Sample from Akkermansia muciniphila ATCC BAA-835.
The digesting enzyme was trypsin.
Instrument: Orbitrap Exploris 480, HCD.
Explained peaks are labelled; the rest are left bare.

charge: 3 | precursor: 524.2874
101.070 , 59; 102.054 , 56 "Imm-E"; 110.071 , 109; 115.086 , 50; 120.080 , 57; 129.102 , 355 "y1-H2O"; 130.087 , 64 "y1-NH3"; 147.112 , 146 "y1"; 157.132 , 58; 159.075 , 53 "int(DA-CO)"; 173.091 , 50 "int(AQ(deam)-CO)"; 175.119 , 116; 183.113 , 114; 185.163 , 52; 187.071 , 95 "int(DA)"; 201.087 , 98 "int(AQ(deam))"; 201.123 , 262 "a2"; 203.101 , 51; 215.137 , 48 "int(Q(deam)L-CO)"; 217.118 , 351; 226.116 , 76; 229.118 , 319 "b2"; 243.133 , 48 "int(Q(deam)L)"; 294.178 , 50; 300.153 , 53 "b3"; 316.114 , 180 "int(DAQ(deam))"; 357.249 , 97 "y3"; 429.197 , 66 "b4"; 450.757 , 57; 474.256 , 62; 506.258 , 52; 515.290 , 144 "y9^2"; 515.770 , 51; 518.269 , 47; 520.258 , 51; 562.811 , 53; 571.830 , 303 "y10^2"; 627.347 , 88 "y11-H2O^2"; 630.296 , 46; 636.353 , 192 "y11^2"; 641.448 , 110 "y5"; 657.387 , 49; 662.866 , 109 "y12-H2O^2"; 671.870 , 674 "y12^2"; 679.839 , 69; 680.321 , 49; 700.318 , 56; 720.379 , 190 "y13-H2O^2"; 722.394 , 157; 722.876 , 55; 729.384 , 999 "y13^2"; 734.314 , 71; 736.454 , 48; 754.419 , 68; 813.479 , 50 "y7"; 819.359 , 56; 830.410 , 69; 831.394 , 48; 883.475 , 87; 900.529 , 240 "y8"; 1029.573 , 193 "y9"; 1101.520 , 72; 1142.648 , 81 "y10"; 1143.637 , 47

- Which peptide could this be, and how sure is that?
  IDAQ(deam)LESGDRKPIK - high

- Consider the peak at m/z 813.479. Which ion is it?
  m/z 813.479 corresponds to y7, i.e. the last 7 residues (GDRKPIK), charge 1+.

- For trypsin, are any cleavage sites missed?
  Count: 1. Location: after R10.

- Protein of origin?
  Small ribosomal subunit protein uS19 (rpsS, B2UMT6), residues 19 to 32.

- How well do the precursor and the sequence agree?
  We calculate m/z 524.2860, so the error is +2.6 ppm.